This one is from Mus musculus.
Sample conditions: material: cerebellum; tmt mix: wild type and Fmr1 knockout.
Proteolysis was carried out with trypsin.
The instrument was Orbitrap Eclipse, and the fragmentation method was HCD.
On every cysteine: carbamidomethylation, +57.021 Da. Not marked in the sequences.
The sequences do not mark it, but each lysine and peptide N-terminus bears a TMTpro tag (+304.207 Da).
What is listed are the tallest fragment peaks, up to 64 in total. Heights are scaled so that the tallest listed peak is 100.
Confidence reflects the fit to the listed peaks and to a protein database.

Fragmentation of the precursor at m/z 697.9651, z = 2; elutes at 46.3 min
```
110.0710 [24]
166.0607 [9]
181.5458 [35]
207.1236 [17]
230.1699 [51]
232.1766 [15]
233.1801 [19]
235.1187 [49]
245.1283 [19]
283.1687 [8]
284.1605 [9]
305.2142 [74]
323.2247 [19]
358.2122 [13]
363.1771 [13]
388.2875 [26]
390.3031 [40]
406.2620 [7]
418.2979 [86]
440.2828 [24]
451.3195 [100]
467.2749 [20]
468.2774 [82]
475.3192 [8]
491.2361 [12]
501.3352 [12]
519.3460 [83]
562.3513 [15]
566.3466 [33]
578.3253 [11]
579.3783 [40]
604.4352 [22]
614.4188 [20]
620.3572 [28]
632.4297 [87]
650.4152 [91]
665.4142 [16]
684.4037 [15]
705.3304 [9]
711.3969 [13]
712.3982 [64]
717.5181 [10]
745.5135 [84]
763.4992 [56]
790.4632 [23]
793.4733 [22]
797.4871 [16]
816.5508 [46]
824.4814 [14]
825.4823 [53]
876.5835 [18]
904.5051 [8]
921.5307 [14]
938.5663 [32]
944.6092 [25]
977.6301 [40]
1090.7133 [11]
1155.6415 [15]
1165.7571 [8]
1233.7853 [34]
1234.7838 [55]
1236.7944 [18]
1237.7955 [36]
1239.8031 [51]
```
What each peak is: [(305.2142, "tag ion"), (390.3031, "a1"), (418.2979, "b1"), (451.3195, "y1"), (501.3352, "b2-H2O"), (519.3460, "b2"), (562.3513, "y2-NH3"), (579.3783, "y2"), (604.4352, "a3"), (614.4188, "b3-H2O"), (632.4297, "b3"), (650.4152, "y3"), (717.5181, "a4"), (745.5135, "b4"), (763.4992, "y4"), (816.5508, "b5"), (876.5835, "y5"), (944.6092, "b6"), (977.6301, "y6")]
Possible sequences:
* LTIIAQK, confident
Formula: C52[13C]14H117N11[15N]4O16
Calculated mass: 1393.9154 Da
Mass error: +0.2 ppm
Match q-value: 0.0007
Protein's organism: Mus musculus
Measured neutral mass: 1393.916 Da